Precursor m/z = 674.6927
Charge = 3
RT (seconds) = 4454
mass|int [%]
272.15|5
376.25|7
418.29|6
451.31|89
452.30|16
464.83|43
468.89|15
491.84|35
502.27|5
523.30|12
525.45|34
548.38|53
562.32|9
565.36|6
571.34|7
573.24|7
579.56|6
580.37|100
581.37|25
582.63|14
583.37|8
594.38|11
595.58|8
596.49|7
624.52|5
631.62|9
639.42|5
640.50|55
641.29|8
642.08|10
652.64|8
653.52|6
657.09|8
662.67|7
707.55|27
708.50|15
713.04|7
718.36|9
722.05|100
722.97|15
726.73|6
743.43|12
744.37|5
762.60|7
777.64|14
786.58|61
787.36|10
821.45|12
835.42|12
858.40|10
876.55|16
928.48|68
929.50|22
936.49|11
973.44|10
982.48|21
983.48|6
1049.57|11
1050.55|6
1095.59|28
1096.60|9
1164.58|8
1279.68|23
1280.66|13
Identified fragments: 451.31 y1; 580.37 y2; 743.43 y3; 858.40 y4; 973.44 y5; 376.25 b1; 523.30 b2; 594.38 b3; 707.55 b4; 821.45 b5; 936.49 b6; 468.89 b6^2; 1049.57 b7; 525.45 b7^2; 1164.58 b8; 582.63 b8^2; 1279.68 b9; 640.50 b9^2; 722.05 b10^2; 786.58 b11^2; 562.32 y2-18; 631.62 b9-18^2; 713.04 b10-18^2; 777.64 b11-18^2; 452.30 y1 isotope; 581.37 y2 isotope; 708.50 b4 isotope; 744.37 y3 isotope; 1050.55 b7 isotope; 1280.66 b9 isotope
Call: (tmtpro)-AFALNDLDDYEK(tmtpro)
ID confidence: secure, 99%
Calculated monoisotopic mass: 2021.0603 Da | Error: -2.0 ppm | Matched intensity: 60% | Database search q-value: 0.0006 | From protein: Tubulin--tyrosine ligase-like protein 12 (TTLL12, Q14166) | Location: 499-510 | Protein's organism: Homo sapiens | Observed mass: 2021.056 Da

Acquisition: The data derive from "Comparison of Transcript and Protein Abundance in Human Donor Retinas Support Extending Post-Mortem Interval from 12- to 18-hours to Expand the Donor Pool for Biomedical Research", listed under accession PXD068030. The sample material stems from Homo sapiens. Recorded for this sample: material: retina (macular punch inferior to fovea); mixed in multiplex: post-mortem interval 12 h and 18 h, 7 donors; fraction: high pH fraction 26% acetonitrile. Proteolytic enzyme: trypsin. Instrument: Orbitrap Eclipse (fragmentation by CID). Fragments were measured at unit resolution, so match them within 0.5 m/z.